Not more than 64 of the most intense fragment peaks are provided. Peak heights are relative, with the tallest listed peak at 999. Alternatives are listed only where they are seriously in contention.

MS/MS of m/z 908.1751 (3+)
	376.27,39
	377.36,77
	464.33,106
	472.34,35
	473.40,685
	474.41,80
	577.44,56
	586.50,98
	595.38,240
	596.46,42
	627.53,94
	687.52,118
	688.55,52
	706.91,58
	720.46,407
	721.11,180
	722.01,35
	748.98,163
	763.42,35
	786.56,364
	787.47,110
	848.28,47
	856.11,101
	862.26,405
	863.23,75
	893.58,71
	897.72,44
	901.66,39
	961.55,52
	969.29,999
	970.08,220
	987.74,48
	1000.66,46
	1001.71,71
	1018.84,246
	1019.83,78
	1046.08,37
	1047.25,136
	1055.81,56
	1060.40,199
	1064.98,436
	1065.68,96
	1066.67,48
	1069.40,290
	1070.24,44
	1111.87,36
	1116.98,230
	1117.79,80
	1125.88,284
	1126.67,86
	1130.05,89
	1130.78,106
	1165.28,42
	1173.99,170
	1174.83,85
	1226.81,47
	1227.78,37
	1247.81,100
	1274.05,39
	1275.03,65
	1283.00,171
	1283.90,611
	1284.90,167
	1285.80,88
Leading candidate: (tmt)-FSMPGFK(tmt)GEGPEVDVTLPK(tmt) (firm, 99%)
Calculated monoisotopic mass: 2721.5020 Da; Matched intensity: 71%; Protein: Neuroblast differentiation-associated protein AHNAK (AHNAK, Q09666); Protein positions: 3610-3628; Taxon: Homo sapiens; Order taken from the database: P4-G5, F6-K7, P11-E12
Matched peaks:
376.27: y1
473.40: y2
586.50: y3
687.52: y4
786.56: y5
901.66: y6
1000.66: y7
1226.81: y9
1283.90: y10
706.91: y11²⁺
987.74: y14²⁺
1064.98: y16²⁺
1130.05: y17²⁺
377.36: b1
464.33: b2
595.38: b3
627.53: b7²⁺
720.46: b9²⁺
748.98: b10²⁺
862.26: b12²⁺
969.29: b14²⁺
1018.84: b15²⁺
1069.40: b16²⁺
1125.88: b17²⁺
577.44: b3-H2O
1173.99: y18²⁺ or b18²⁺
474.41: y2 iso1
596.46: b3 iso1
688.55: y4 iso1
787.47: y5 iso1
1227.78: y9 iso1
1284.90: y10 iso1

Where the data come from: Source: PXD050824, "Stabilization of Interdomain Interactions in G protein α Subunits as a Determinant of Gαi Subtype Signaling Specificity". Sample organism: Homo sapiens. Digestion: trypsin. Tandem mass spectra were obtained on Orbitrap Fusion by means of CID fragmentation. The fragment scans are low resolution (about ±0.5 m/z).